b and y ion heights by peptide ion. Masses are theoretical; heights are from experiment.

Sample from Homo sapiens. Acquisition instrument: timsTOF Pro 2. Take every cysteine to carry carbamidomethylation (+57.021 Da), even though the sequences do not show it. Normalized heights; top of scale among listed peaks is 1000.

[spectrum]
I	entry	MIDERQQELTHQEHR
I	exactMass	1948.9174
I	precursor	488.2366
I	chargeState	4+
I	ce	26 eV
#mass/charge  Intensity  annotation
312.178  154  y2
353.673  349  y5^2+
404.196  509  y6^2+
441.220  391  y3
569.279  1000  y4
572.277  284  b9^2+
706.338  254  y5
807.386  509  y6
853.404  432  y13^2+
920.470  142  y7
1049.512  59  y8

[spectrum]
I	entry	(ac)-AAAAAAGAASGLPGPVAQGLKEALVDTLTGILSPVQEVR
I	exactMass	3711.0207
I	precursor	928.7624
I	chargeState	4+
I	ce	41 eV
#mass/charge  Intensity  annotation
256.129  536  b3
327.166  783  b4
398.203  638  b5
464.267  145  y8^2+
526.262  551  b7
597.299  725  b8
656.385  652  y12^2+
668.336  783  b9
727.410  681  y6
814.442  1000  y7
927.526  420  y8
1040.610  159  y9
1043.568  188  b24^2+

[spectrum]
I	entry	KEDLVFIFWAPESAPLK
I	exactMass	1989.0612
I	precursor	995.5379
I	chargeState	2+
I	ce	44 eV
#mass/charge  Intensity  annotation
357.250  853  y3
373.172  531  b3
428.287  252  y4
486.256  168  b4
515.319  650  y5
585.324  748  b5
644.361  70  y6
732.393  482  b6
741.414  552  y7
812.451  510  y8
845.477  1000  b7
992.545  315  b8
998.531  427  y9
1145.599  692  y10
1178.625  147  b9
1249.662  91  b10
1258.683  112  y11
1405.751  587  y12
1504.820  161  y13
1633.826  455  b14

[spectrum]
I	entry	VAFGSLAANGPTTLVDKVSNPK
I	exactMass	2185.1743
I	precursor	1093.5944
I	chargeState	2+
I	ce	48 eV
#mass/charge  Intensity  annotation
375.203  908  b4
445.241  369  y4
831.436  1000  b9
888.457  477  b10
999.583  200  y9
1086.558  354  b12
1100.631  385  y10
1298.731  185  y12
1300.690  400  b14

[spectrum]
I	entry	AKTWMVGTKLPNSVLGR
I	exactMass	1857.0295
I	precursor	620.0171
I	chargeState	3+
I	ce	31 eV
#mass/charge  Intensity  annotation
301.187  87  b3
345.224  214  y3
371.714  492  y7^2+
428.256  167  y8^2+
444.293  103  y4
487.266  683  b4
492.303  452  y9^2+
531.325  413  y5
542.827  817  y10^2+
618.307  214  b5
620.872  437  y12^2+
645.368  365  y6
686.392  325  y13^2+
717.375  182  b6
742.421  1000  y7
779.432  175  y14^2+
829.956  389  y15^2+
855.505  738  y8
983.600  95  y9
1003.539  167  b9
1084.647  95  y10
1141.669  103  y11
1240.737  206  y12
1371.778  397  y13

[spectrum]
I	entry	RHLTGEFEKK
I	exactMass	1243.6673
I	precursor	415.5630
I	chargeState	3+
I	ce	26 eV
#mass/charge  Intensity  annotation
275.208  727  y2
294.167  849  b2
404.250  364  y3
407.251  742  b3
551.319  818  y4
565.320  348  b5
680.361  1000  y5
694.363  409  b6
838.430  348  y7